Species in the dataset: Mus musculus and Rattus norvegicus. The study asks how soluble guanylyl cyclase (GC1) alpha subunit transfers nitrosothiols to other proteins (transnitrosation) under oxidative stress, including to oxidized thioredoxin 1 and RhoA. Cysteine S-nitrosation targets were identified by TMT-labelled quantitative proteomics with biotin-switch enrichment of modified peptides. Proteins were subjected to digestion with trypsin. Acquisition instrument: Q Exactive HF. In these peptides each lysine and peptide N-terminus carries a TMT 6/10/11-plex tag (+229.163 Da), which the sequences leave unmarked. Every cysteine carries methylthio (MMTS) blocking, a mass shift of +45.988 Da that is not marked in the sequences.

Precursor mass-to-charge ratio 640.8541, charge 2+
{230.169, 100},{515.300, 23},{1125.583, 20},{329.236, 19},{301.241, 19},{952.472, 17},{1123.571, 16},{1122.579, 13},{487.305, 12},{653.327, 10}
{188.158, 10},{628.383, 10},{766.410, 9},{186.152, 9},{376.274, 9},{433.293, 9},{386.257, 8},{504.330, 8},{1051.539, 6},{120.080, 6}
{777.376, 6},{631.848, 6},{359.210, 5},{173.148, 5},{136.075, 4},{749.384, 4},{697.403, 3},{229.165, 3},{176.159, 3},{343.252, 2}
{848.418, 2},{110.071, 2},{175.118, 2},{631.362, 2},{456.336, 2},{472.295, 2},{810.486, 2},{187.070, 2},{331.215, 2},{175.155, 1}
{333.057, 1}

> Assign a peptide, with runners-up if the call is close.
VGELCAGK
Confidence: 99%
Lower-ranked matches: none found

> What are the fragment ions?
mz,ion
376.274,y1+
433.293,y2+
504.330,y3+
653.327,y4+
766.410,y5+
952.472,y7+
329.236,b1+
386.257,b2+
515.300,b3+
628.383,b4+
777.376,b5+
848.418,b6+
749.384,y5-NH3+
301.241,a1+
487.305,a3+
631.848,precursor-H2O++
187.070,int(GE)
230.169,tag ion

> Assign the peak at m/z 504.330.
The signal at m/z 504.330 is annotated y3+: the last 3 residues (AGK), charge 1+.

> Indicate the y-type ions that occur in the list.
y1, y2, y3, y4, y5 and y7.